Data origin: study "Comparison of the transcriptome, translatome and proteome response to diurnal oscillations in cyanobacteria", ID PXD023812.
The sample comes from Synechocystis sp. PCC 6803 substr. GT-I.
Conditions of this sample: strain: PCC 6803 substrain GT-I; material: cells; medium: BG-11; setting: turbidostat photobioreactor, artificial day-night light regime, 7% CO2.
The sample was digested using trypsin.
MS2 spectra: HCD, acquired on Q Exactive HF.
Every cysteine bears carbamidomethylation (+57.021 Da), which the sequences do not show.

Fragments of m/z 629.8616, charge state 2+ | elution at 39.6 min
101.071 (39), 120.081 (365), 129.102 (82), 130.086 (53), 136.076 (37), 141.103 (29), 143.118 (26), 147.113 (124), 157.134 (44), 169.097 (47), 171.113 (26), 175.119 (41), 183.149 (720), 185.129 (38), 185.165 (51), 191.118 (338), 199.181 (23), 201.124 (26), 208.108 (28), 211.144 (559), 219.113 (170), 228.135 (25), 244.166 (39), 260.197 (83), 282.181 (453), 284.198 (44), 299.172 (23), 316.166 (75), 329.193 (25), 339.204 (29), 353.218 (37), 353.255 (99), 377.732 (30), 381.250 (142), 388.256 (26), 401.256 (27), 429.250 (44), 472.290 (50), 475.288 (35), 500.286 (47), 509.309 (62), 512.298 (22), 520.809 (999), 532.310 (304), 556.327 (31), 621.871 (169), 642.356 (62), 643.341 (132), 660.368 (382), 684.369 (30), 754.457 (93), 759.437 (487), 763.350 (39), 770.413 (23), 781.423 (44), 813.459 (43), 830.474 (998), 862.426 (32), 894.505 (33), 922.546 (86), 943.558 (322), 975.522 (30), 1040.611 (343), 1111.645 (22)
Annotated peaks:
  147.113 y1 +K
  260.197 y2 +L
  388.256 y3 +Q
  475.288 y4 +S
  532.310 y5 +G
  660.368 y6 +Q
  759.437 y7 +V
  830.474 y8 +A
  943.558 y9 +L
  1040.611 y10 +P
  520.809 y10^2+
  1111.645 y11 +A
  556.327 y11^2+
  219.113 b2 +FA
  316.166 b3 +P
  429.250 b4 +L
  500.286 b5 +A
  129.102 y1-18
  130.086 y1-17
  642.356 y6-18
  643.341 y6-17
  512.298 y10-17^2+
  191.118 a2
  401.256 a4
  472.290 a5
  141.103 int AP-28
  143.118 int AV-28
  157.134 int LA-28
  169.097 int AP
  171.113 int AV
  183.149 int PL-28
  185.129 int LA
  211.144 int PL
  228.135 int VQ
  282.181 int APL
  284.198 int LAV
  299.172 int AVQ
  353.218 int APLA
  381.250 int PLAV
  509.309 int PLAVQ
  101.071 imm(Q)
  120.081 imm(F)
Match: FAPLAVQGSQLK, high
Mods: none | Elemental formula: C58H95N15O16 | Error: +0.4 ppm | Backbone bonds with an ion: 11 of 11 | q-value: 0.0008 | Protein: 3-phosphoshikimate 1-carboxyvinyltransferase (aroA, Q59975) | Taxon: Synechocystis sp. | Residues the ladder does not order: none